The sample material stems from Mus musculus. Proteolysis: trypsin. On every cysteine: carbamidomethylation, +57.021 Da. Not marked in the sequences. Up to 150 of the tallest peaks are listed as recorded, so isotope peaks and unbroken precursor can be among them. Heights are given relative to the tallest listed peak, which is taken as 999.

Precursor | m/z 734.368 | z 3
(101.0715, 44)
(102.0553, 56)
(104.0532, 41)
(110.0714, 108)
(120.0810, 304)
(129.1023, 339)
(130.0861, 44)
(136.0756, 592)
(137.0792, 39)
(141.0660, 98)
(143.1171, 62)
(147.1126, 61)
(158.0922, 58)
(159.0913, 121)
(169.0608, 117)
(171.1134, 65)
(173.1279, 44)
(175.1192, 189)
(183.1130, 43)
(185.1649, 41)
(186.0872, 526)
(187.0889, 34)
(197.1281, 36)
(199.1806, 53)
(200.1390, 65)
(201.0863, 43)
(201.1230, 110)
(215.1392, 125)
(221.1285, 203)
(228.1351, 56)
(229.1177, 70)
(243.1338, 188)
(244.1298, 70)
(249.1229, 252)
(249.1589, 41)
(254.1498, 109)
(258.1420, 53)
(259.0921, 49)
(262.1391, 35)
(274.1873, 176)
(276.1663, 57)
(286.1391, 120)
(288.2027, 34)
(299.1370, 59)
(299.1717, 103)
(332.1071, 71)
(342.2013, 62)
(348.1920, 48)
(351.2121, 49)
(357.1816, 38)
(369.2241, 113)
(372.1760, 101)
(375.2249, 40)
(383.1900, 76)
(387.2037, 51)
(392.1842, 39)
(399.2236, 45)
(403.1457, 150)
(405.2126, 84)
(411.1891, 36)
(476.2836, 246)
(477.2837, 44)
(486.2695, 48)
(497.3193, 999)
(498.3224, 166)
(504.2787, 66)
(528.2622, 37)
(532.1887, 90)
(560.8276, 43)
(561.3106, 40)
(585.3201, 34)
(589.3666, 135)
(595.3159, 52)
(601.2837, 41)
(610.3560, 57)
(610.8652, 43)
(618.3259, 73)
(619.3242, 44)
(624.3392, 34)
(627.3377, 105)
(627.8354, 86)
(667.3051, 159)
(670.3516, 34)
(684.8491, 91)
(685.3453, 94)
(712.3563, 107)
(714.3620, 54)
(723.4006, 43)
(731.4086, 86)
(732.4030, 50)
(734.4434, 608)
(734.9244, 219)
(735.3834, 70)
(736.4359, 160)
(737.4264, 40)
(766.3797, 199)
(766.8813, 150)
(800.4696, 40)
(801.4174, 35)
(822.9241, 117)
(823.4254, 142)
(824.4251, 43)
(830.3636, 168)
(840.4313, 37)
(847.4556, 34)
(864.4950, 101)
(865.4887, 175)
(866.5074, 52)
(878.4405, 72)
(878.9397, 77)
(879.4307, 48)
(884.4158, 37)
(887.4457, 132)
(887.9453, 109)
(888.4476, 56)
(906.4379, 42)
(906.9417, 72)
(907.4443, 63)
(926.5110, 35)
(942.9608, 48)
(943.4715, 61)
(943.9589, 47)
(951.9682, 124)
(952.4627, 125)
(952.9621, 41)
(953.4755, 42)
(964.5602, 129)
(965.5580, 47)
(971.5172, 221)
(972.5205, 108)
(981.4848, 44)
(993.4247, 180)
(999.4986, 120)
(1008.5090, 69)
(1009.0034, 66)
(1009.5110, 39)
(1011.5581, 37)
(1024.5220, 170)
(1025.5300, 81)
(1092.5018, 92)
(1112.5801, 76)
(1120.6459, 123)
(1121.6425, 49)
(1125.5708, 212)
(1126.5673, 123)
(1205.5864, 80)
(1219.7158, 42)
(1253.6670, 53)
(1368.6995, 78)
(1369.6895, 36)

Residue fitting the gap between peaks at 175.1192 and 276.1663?
That is a gap of 101.0471, so it matches threonine (T) (residue mass 101.0477).

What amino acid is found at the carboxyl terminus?
R = arginine.

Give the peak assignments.
Q immonium at 101.0715 | E immonium at 102.0553 | F immonium at 120.0810 | Y immonium at 136.0756 | Y immonium iso1 at 137.0792 | a2 at 158.0922 | b2-NH3 at 169.0608 | y1 at 175.1192 | b2 at 186.0872 | b2 iso1 at 187.0889 | y2 at 276.1663 | b3 at 299.1717 | internal FLS at 348.1920 | internal LEE at 372.1760 | internal LYD at 392.1842 | b4-NH3 at 411.1891 | y4 at 476.2836 | y4 iso1 at 477.2837 | y5 at 589.3666 | y10-H2O^2 at 618.3259 | y10^2 at 627.3377 | y10^2 iso1 at 627.8354 | y11^2 at 684.8491 | y11^2 iso1 at 685.3453 | y6 at 736.4359 | y12^2 at 766.3797 | y12^2 iso1 at 766.8813 | y13^2 at 822.9241 | y13^2 iso1 at 823.4254 | y7 at 864.4950 | y14-H2O^2 at 878.4405 | y14-H2O^2 iso1 at 878.9397 | y14^2 at 887.4457 | y14^2 iso1 at 887.9453 | y14^2 iso2 at 888.4476 | y15-H2O^2 at 942.9608 | y15^2 at 951.9682 | y15^2 iso1 at 952.4627 | y15^2 iso2 at 952.9621 | y16-H2O^2 at 999.4986 | y16^2 at 1008.5090 | y16^2 iso1 at 1009.0034 | y16^2 iso2 at 1009.5110 | y8 at 1024.5220 | y8 iso1 at 1025.5300 | y9 at 1125.5708 | y9 iso1 at 1126.5673 | y10 at 1253.6670 | y11 at 1368.6995

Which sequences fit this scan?
* ANLEELYDKTCQFLSITR | very strong, 99%

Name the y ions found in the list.
y1, y2, y4, y5, y6, y7, y8, y9, y10, y11, y12, y13, y14, y15 and y16.